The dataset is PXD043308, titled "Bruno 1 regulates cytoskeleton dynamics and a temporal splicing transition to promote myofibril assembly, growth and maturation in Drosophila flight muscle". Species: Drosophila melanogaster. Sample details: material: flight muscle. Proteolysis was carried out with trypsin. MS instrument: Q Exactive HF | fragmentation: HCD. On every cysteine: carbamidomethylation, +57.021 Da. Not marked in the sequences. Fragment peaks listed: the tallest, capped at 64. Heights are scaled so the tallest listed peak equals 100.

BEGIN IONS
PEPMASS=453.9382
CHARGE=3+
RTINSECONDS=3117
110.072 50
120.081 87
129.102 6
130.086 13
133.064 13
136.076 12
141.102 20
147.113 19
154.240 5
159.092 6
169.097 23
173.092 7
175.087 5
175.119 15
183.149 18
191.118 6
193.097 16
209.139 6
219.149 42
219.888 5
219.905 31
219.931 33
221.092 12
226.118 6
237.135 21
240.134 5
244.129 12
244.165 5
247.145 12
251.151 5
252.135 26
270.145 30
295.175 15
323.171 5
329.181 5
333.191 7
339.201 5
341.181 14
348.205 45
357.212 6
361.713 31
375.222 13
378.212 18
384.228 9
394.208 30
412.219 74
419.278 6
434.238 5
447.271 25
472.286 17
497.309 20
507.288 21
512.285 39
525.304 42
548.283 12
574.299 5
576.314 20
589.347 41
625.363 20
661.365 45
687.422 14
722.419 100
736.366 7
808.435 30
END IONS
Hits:
* PATAALIPLHVEK (99%)
Formula: C63H106N16O17; Calculated mass: 1358.7922 Da; Precursor error: +0.4 ppm; Explained intensity: 57%; Bond coverage: 10 of 12; Observed mass: 1358.793 Da; Residues whose order the peaks leave open: P1-A2, V11-E12
Peak assignments: 147.113 is y1+; 375.222 is y3+; 512.285 is y4+; 625.363 is y5+; 722.419 is y6+; 361.713 is y6++; 169.097 is b2+; 270.145 is b3+; 341.181 is b4+; 412.219 is b5+; 525.304 is b6+; 129.102 is y1-H2O+; 130.086 is y1-NH3+; 357.212 is y3-H2O+; 252.135 is b3-H2O+; 323.171 is b4-H2O+; 394.208 is b5-H2O+; 507.288 is b6-H2O+; 141.102 is a2+; 497.309 is a6+; 173.092 is internal AT; 209.139 is internal HV-CO; 226.118 is internal ATA-H2O; 237.135 is internal HV; 244.129 is internal ATA; 251.151 is internal LH; 348.205 is internal PLH; 447.271 is internal PLHV; 576.314 is internal PLHVE; 110.072 is Imm-H